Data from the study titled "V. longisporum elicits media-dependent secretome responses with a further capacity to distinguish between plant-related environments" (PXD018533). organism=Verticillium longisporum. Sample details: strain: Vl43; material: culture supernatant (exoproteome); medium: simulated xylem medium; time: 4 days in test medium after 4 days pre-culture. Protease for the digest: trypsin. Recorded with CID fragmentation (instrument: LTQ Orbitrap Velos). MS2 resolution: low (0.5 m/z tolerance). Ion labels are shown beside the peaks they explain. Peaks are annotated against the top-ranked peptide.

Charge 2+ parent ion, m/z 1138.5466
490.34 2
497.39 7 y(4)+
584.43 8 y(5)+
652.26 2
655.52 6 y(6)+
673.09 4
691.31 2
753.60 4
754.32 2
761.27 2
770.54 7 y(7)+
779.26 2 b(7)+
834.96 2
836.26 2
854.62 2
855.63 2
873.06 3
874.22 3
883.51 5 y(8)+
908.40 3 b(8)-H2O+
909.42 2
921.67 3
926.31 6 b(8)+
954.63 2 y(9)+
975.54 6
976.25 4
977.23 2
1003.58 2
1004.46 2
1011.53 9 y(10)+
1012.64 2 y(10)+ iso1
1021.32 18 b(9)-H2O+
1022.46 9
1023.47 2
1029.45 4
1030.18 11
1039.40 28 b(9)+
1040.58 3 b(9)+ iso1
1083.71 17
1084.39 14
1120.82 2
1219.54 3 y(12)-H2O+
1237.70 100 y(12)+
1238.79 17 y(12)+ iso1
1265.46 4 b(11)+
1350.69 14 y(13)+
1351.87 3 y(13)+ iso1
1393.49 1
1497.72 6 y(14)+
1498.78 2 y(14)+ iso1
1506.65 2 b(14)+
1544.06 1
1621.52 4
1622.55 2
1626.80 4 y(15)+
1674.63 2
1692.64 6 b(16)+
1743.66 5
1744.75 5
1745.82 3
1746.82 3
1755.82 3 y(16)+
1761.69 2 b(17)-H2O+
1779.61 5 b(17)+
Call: YGQTAEEFLPEGALDASPQPR, secure, 99%
Mods: none
Elemental formula: C100H150N26O35
Calculated mass: 2275.0757 Da
Precursor error: +1.3 ppm
Bonds covered: 12 of 20
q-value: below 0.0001
Measured neutral mass: 2275.079 Da
Order not shown by the fragments: Y1-A5, P10-E11, P18-R21